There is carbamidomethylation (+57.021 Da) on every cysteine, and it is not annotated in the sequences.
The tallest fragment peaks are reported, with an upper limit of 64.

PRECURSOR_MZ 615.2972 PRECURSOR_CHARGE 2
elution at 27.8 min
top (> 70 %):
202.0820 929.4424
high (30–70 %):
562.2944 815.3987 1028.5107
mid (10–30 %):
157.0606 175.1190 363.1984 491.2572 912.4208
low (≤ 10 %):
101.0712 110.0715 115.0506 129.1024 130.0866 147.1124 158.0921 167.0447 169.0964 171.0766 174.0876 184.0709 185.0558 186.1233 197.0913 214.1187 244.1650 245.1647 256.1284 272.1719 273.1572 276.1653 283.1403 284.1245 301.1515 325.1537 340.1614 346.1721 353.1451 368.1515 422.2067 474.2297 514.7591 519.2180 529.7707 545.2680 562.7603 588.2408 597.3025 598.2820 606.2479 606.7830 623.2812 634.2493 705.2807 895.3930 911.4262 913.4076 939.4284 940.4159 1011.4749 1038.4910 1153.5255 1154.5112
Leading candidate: SNVND[Dehydrated]GVAQSTR
Posterior probability: 85%
Runners-up: another sequence or form (prob. 15%)
Mods: dehydration on D5 | Calculated mass: 1228.5796 Da | Share of listed intensity explained: 76% | Protein's organism: Mus musculus | Observed mass: 1228.580 Da
Labelled peaks: y9 = 929.4424; b2 = 202.0820; y8 = 815.3987; y5 = 562.2944; y10 = 1028.5107; y3 = 363.1984; y4 = 491.2572; y1 = 175.1190; y9-NH3 = 912.4208; b2-NH3 = 185.0558; b3 = 301.1515; int NV-CO = 186.1233; a2 = 174.0876; y2 = 276.1653; y10-NH3 = 1011.4749; b3-NH3 = 284.1245; int NV = 214.1187; y5-NH3 = 545.2680; prec-NH3^2+ = 606.7830; b2-H2O = 184.0709; y1-NH3 = 158.0921; y4-NH3 = 474.2297; b3-H2O = 283.1403; a3 = 273.1572; y3-NH3 = 346.1721; y10^2+ = 514.7591; y9-H2O = 911.4262; imm. Q = 101.0712

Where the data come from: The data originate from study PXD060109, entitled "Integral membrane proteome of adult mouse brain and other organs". In terms of species, the sample is from Mus musculus. Experimental condition: genotype: wild type; material: skeletal muscle; extract: integral membrane fraction (carbonate-extracted); time: adult. Enzyme used for proteolysis: trypsin.